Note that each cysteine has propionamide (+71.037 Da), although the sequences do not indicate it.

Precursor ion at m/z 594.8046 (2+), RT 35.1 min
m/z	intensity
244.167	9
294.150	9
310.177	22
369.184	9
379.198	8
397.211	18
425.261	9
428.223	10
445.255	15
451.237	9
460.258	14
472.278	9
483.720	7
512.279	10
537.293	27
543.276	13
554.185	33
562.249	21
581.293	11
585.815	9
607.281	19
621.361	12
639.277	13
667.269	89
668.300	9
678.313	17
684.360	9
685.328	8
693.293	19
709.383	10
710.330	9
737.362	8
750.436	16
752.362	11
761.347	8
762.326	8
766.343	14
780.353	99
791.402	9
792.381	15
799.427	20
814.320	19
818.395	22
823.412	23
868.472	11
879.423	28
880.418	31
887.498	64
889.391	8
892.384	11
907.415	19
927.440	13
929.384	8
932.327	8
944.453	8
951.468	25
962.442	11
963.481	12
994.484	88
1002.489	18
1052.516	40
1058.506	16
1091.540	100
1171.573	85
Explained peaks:
310.18: y2 +YK
750.44: y6
887.50: y7 +H
554.19: b5
667.27: b6 +L
780.35: b7 +I
879.42: b8 +V
639.28: a6
752.36: a7
Top candidate: DGEHDLIVYK
Probability: 99%
Not ruled out: none
Formula: C53H81N13O18
Theoretical neutral mass: 1187.5823 Da
Mass error: +10.4 ppm
Backbone bonds with an ion: 6 of 9
Organism: Homo sapiens
Observed mass: 1187.595 Da
Residues whose order the peaks leave open: D1-E3, Y9-K10

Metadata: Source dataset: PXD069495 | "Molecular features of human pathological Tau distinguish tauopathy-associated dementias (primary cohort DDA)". Origin (species): Homo sapiens. Sample conditions: material: cerebral cortex; clinical group: Alzheimer disease; extract: sarkosyl-insoluble fraction. Protease: trypsin. Spectrometer: timsTOF Pro.